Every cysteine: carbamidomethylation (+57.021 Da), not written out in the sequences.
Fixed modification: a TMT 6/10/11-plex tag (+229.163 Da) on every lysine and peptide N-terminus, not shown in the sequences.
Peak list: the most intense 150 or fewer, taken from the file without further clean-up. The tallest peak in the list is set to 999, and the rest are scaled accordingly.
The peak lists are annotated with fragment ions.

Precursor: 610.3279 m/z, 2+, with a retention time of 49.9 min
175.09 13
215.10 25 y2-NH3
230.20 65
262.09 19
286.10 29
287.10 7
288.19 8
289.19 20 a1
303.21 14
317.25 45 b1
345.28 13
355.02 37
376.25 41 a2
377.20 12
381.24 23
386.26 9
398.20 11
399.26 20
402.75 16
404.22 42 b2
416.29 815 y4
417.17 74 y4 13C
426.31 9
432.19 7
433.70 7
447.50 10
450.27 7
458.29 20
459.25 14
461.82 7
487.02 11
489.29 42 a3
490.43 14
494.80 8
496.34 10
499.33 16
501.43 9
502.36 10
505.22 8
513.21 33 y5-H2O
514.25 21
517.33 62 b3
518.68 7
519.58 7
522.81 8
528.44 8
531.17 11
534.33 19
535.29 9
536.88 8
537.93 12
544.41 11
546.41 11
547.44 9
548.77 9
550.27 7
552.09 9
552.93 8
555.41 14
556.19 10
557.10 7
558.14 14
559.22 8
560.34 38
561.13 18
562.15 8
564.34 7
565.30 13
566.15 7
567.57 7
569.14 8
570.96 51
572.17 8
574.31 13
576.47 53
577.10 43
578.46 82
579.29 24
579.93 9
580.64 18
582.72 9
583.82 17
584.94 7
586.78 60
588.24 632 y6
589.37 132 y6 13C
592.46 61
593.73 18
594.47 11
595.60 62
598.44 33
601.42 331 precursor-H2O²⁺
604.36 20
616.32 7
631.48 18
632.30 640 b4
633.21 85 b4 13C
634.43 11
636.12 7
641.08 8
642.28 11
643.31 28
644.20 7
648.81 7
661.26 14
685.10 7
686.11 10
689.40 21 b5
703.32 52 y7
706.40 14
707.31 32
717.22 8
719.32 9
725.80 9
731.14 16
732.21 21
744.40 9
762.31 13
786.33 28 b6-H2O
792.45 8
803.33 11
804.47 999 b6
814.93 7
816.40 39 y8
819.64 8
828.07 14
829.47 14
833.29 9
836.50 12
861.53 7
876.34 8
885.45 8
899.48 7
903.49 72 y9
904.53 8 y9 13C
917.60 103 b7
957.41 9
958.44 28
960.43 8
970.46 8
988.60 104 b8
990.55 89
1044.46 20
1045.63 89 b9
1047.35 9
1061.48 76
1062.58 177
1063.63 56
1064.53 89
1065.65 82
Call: SSLDGDLAGR
Conf.: confident
Not ruled out: none close
Chemical formula: C47[13C]4H87N14[15N]O19; Calculated monoisotopic mass: 1218.6407 Da; Precursor error: +0.4 ppm; Bond coverage: 9 of 9; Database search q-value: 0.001; Source protein: Creatine kinase B-type (CKB, P12277); Location: 163-172; Neutral mass: 1218.641 Da

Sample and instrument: This sample is of Homo sapiens origin. The peptides come from proteins digested with trypsin. The spectra come from Orbitrap Fusion Lumos, and fragmentation was by CID. Fragments were measured at unit resolution, so match them within 0.5 m/z.